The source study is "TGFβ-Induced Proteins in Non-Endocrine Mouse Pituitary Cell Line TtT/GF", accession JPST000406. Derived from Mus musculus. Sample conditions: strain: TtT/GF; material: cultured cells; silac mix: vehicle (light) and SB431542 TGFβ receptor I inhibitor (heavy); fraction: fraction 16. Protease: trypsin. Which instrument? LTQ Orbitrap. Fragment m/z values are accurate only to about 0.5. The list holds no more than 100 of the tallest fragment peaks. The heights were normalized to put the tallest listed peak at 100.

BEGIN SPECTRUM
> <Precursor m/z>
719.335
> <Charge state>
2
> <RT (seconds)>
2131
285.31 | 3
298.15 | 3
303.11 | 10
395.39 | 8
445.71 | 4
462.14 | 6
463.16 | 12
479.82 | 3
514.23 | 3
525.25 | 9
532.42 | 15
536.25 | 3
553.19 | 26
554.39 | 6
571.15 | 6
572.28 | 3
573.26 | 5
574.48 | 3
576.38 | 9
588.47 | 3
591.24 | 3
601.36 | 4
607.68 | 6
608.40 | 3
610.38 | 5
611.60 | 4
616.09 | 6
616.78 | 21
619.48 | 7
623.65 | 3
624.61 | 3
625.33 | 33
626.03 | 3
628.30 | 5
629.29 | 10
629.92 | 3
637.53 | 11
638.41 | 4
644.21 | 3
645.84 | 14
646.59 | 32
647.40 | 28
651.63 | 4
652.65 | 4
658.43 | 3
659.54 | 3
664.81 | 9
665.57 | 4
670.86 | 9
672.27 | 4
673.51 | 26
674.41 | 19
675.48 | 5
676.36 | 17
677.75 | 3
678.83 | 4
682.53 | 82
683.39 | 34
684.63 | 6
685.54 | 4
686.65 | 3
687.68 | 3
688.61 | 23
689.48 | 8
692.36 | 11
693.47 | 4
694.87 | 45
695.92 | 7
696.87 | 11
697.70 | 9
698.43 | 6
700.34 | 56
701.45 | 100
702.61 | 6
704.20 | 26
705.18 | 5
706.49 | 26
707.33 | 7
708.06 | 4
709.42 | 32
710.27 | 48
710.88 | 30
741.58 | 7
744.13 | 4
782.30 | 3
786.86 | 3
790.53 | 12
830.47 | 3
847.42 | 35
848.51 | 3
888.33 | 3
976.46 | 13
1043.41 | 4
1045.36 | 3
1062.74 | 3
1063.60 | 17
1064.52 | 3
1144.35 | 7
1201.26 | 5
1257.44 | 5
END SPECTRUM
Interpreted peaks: y3 = 395.39 | b4 = 462.14 | y4 or y10++ = 532.42 | b5-H2O = 573.26 | b5 = 591.24 | y5-H2O = 601.36 | y5 = 619.48 | y11++ = 625.33 | b12++ = 629.29 | y6-H2O = 658.43 | y6 = 676.36 | parent-H2O++ = 710.27 | y7 = 790.53 | y8-NH3 = 830.47 | y8 = 847.42 | y8 isotope = 848.51 | b9-H2O = 888.33 | y9 = 976.46 | b10 = 1043.41 | y10 = 1063.60 | y10 isotope = 1064.52 | b11 = 1144.35 | b12 = 1257.44
Possible identities:
1. GMWSEGNGSHTIR[+6.0201] (very high, 99%)
Elemental formula: C53[13C]6H90N20O20S
Share of listed intensity explained: 22%
Cleavages seen: 10 of 12
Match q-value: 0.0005
From protein: Staphylococcal nuclease domain-containing protein 1 (Snd1, Q78PY7)
Species: Mus musculus
Order not fixed by the main ion series: G1-M2, S9-H10